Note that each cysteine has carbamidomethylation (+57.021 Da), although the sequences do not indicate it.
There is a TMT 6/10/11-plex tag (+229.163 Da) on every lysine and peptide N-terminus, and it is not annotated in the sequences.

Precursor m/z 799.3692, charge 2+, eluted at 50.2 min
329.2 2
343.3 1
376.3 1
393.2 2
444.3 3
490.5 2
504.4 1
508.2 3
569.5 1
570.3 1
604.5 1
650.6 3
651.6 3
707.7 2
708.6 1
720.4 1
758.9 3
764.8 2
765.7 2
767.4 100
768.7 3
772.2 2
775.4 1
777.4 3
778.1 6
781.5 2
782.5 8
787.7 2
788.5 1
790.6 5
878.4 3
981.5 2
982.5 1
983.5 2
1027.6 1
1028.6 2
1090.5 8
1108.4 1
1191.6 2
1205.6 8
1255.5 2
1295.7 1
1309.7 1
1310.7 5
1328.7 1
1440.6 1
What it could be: {"IFNCNPDDM(ox)AR": "90%"}
Formula: C63[13C]4H105N18[15N]O22S2
Monoisotopic mass: 1596.7228 Da
Bonds covered: 4 of 10
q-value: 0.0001
Protein match: DNA ligase 3 (LIG3, P49916)
Residues: 333-343
Taxon: Homo sapiens
Measured neutral mass: 1596.724 Da
Fragment matches: b8 1205.6 | b7 1090.5 | prec-H2O²⁺ 790.6 | y4 508.2 | b5 878.4 | y10 1255.5 | y3 393.2

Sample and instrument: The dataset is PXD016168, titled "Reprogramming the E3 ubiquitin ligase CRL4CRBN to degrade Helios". The sample is from Homo sapiens. Experimental condition: run type: fraction series; strain: Jurkat; material: cells; health: T-cell acute lymphoblastic leukemia cell line; time: 4 hours; tmt channels: vehicle (DMSO) x3, ALV1 1 µM, ALV2 1 µM; fraction: 8. The proteins had been digested by trypsin. Peptides were fragmented with CID and the spectra were recorded on Orbitrap Fusion Lumos. Fragment tolerance: 0.5 m/z.